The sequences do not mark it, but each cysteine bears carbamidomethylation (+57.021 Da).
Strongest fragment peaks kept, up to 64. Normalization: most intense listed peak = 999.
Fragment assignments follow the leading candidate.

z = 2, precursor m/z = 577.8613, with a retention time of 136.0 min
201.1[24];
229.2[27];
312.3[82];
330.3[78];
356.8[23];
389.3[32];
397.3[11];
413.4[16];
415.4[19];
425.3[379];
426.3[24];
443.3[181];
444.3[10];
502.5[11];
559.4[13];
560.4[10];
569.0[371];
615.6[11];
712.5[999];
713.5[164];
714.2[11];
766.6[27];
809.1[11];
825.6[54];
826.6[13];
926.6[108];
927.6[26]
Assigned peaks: [(201.1, "a2+"), (229.2, "b2+"), (312.3, "b3-H2O+"), (330.3, "b3+"), (356.8, "y6++"), (389.3, "y3+"), (425.3, "b4-H2O+"), (443.3, "b4+"), (444.3, "b4+ iso1"), (502.5, "y4+"), (569.0, "parent-H2O++"), (712.5, "y6+"), (713.5, "y6+ iso1"), (766.6, "b7+"), (825.6, "y7+"), (826.6, "y7+ iso1"), (926.6, "y8+"), (927.6, "y8+ iso1")]
Sequence: DLTIPLITIR (confident, 99%)
Modifications: none
Formula: C53H95N13O15
Theoretical neutral mass: 1153.7071 Da
Share of listed intensity explained: 95%
Cleavages seen: 5 of 9
Residues the ladder does not order: D1-L2, P5-L6, T8-R10

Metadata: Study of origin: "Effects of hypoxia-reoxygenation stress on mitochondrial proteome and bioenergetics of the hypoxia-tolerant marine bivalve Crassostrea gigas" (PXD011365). The sample under study is from Magallana gigas. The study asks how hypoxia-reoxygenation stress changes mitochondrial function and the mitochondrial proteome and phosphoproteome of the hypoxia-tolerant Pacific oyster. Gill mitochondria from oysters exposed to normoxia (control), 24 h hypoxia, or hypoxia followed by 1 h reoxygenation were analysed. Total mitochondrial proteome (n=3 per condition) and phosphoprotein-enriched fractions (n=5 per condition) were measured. Sample conditions: material: gill mitochondria; extract: phosphoprotein-enriched mitochondrial proteins. The peptides come from proteins digested with trypsin. The method of fragmentation was CID. MS2 resolution: low (0.5 m/z tolerance).